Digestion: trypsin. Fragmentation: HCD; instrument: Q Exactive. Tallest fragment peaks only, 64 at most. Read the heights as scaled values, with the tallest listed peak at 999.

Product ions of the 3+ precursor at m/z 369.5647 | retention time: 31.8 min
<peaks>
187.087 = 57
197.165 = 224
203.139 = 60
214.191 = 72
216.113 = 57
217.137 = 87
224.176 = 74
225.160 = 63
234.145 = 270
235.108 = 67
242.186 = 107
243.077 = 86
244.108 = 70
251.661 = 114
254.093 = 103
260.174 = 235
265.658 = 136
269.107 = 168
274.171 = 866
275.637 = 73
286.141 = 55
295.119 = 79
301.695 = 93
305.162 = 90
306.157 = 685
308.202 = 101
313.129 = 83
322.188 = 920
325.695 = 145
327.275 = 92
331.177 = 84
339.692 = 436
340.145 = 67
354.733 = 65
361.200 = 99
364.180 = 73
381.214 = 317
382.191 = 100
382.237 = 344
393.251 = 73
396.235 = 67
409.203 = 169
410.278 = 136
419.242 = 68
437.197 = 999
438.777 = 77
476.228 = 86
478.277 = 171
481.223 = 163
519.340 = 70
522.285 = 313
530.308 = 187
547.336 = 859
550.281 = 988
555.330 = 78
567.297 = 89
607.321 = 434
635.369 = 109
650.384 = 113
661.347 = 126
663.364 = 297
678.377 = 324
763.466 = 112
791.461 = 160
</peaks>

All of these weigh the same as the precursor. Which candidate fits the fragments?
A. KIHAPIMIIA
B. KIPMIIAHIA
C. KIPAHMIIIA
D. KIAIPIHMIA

Option: C; peptide: KIPAHMIIIA. The b and y ion matches total 6 for A, 2 for B, 9 for C and 2 for D.

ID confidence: high
Assigned peaks:
y2 203.139
b2 242.186
b4 410.278
b5 547.336
b5++ 274.171
b6 678.377
b6++ 339.692
b7 791.461
b7++ 396.235
b2-H2O 224.176
b2-NH3 225.160
b4-NH3 393.251
b5-NH3 530.308
b5-NH3++ 265.658
b6-NH3 661.347
b6-NH3++ 331.177
a2 214.191
a5 519.340
a6 650.384
a7 763.466
internal PAH 306.157
internal AHM 340.145
internal HMI 382.191
internal IPAH 419.242
internal PAHM 437.197
internal PAHMI 550.281
internal PAHMII 663.364